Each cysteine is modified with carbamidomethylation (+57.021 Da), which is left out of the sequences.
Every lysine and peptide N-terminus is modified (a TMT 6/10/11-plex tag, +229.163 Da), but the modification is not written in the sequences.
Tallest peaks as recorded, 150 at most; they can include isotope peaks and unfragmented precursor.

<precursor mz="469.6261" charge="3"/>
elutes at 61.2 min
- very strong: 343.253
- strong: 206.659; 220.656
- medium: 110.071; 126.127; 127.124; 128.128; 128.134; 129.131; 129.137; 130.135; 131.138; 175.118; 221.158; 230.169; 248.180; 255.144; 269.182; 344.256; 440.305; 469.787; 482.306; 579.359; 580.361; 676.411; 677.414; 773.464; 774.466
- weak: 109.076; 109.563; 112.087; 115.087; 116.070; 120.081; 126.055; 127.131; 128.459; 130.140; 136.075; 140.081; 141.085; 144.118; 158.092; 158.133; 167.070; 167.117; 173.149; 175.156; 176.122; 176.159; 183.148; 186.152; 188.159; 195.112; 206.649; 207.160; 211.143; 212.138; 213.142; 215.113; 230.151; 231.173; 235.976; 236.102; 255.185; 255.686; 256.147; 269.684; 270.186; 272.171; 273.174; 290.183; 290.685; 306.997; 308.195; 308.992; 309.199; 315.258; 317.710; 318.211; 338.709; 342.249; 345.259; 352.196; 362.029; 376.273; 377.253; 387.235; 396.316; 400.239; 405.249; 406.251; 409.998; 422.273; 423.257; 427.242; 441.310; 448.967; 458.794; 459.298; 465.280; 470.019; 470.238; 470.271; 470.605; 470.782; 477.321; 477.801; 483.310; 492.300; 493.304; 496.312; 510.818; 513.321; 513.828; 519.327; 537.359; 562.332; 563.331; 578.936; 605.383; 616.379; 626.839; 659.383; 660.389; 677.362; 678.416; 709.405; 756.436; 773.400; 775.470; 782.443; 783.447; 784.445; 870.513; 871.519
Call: LPPPPPPPLPR, probability 99%
PTMs: only the fixed ones
Formula: C66[13C]4H112N15[15N]O14
Monoisotopic mass: 1405.8648 Da
Precursor mass error: -5.9 ppm
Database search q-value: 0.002
Protein: RNA-binding protein 15 (Rbm15, Q0VBL3)
Species: Mus musculus
Measured neutral mass: 1405.856 Da
Identified fragments: 175.118 y1; 272.171 y2; 482.306 y4; 579.359 y5; 290.183 y5(2+); 676.411 y6; 338.709 y6(2+); 773.464 y7; 387.235 y7(2+); 870.513 y8; 343.253 b1; 440.305 b2; 537.359 b3; 158.092 y1-17; 255.144 y2-17; 465.280 y4-17; 562.332 y5-17; 659.383 y6-17; 756.436 y7-17; 315.258 a1; 167.117 int PP-28; 183.148 int PL-28; 195.112 int PP; 211.143 int PL; 308.195 int PPL; 405.249 int PPPL; 112.087 imm. R-17; 230.169 tag ion; 126.127 tag reporter; 127.124 tag reporter; 127.131 tag reporter; 128.128 tag reporter; 128.134 tag reporter; 129.131 tag reporter; 129.137 tag reporter; 130.135 tag reporter; 130.140 tag reporter; 131.138 tag reporter; 176.122 y1 isotope; 231.173 tag ion isotope; 256.147 y2-17 isotope; 273.174 y2 isotope; 290.685 y5(2+) isotope; 309.199 int PPL isotope; 344.256 b1 isotope; 345.259 b1 2nd isotope; 406.251 int PPPL isotope; 441.310 b2 isotope; 483.310 y4 isotope; 563.331 y5-17 isotope; 580.361 y5 isotope; 660.389 y6-17 isotope; 677.414 y6 isotope; 678.416 y6 2nd isotope; 774.466 y7 isotope; 775.470 y7 2nd isotope; 871.519 y8 isotope

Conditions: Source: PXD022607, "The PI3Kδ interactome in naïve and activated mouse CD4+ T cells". Species sampled: Mus musculus. Streptavidin pull-down of p110δ-AviTag or control from lysates; in-gel trypsin digestion; TMT10plex labelling; high-pH reversed-phase fractionation; nLC-MS/MS on Q Exactive Plus with HCD. The digestion used trypsin. The instrument was Q Exactive Plus, and the fragmentation method was HCD.